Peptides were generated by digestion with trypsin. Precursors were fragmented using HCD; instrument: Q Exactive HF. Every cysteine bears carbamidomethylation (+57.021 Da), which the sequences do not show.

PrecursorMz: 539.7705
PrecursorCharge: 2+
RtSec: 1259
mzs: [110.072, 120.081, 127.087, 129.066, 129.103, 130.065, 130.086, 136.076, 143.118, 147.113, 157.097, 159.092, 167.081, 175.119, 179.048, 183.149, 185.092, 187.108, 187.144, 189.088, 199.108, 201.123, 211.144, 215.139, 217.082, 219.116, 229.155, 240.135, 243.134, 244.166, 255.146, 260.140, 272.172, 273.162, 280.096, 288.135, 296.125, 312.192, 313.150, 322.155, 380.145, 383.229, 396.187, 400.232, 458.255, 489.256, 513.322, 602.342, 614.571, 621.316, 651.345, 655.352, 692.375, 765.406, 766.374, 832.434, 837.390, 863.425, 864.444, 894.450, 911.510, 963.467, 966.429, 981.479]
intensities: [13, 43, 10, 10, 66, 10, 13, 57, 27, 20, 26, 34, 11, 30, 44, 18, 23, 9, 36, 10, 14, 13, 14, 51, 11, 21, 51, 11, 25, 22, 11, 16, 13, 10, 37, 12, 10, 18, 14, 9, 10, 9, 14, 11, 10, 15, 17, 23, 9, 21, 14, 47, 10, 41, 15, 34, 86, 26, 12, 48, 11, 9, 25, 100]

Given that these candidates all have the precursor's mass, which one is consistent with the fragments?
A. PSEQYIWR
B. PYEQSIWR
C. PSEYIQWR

Final answer: C, PSEYIQWR.

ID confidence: 99%
Ion assignments: immonium Y = 136.076, a2+ = 157.097, immonium W = 159.092, b2-H2O+ = 167.081, y1+ = 175.119, b2+ = 185.092, b3-H2O+ = 296.125, internal SEY = 380.145, y3+ = 489.256, y4+ = 602.342, y5+ = 765.406, y6+ = 894.450, y7-H2O+ = 963.467, y7+ = 981.479